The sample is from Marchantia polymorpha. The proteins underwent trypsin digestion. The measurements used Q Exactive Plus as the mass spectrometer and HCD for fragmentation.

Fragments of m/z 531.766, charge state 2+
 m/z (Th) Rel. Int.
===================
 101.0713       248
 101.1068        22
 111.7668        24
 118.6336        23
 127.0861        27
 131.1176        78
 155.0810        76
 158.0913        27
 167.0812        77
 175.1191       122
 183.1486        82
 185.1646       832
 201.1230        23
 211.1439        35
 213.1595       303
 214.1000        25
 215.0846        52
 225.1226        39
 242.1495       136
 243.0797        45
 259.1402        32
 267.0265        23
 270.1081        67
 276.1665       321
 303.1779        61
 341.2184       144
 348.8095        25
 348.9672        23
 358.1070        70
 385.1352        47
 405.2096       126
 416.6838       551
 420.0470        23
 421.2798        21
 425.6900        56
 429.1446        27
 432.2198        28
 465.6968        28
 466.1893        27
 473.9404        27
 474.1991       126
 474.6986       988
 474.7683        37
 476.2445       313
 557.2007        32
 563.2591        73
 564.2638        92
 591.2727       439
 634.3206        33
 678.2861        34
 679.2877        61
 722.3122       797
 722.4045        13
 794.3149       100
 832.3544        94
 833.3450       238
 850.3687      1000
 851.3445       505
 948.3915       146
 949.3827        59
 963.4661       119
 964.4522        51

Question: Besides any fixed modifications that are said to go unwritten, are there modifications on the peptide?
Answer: Negative.

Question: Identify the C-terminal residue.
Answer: R, arginine.

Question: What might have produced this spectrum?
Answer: VLQMDAETR [99%]

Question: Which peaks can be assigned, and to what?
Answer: 850.3687 y7; 185.1646 a2; 722.3122 y6; 416.6838 y7-H2O++; 591.2727 y5; 276.1665 y2; 476.2445 y4; 213.1595 b2; 101.0713 imm(Q); 833.3450 y7-NH3; 341.2184 b3; 242.1495 internal LQ; 405.2096 y3; 175.1191 y1; 832.3544 y7-H2O; 425.6900 y7++; 259.1402 y2-NH3; 158.0913 y1-NH3